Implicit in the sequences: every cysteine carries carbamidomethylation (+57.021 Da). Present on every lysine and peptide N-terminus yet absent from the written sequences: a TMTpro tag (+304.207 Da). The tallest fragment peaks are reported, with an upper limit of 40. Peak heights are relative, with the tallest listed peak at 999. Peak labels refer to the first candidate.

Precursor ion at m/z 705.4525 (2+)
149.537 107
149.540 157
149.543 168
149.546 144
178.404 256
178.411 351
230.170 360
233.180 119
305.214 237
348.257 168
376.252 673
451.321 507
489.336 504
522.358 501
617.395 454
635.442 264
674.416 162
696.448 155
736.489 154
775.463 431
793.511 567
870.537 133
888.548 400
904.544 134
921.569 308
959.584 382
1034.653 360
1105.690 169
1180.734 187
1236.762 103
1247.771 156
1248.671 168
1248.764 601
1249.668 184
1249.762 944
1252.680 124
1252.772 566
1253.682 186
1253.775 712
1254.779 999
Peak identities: 451.32 -> y1; 522.36 -> y2; 635.44 -> y3; 736.49 -> y4; 793.51 -> y5; 921.57 -> y6; 1034.65 -> y7; 376.25 -> b1; 489.34 -> b2; 617.40 -> b3; 674.42 -> b4; 775.46 -> b5; 888.55 -> b6; 959.58 -> b7; 904.54 -> y6-NH3; 870.54 -> b6-H2O; 348.26 -> a1; 696.45 -> precursor-H2O 2+; 305.21 -> whole tag
Rank 1: ALQGTIAK
Match confidence: near certain, 99%
Modifications: only the fixed ones; Molecular formula: C51[13C]14H114N12[15N]4O17; Calculated mass: 1408.8899 Da; Precursor error: +0.4 ppm; Share of listed intensity explained: 49%; Protein match: Mitochondrial intermediate peptidase (MIPEP, Q99797); Residues the ladder does not order: none

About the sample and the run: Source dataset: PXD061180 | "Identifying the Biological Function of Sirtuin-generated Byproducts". Organism(s): Homo sapiens. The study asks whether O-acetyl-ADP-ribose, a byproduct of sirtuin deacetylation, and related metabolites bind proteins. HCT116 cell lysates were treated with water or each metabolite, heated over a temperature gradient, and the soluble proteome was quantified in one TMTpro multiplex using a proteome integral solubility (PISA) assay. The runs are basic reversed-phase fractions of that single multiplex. Experimental condition: strain: HCT116; material: cell lysate; extract: soluble fraction after 48-58 °C heat gradient; multiplexed treatments: water control, O-acetyl-ADP-ribose, ADP-ribose, nicotinamide, NAD, AMP (1 mM each). Protein cleavage by trypsin. Acquisition details: instrument Orbitrap Fusion Lumos, fragmentation HCD.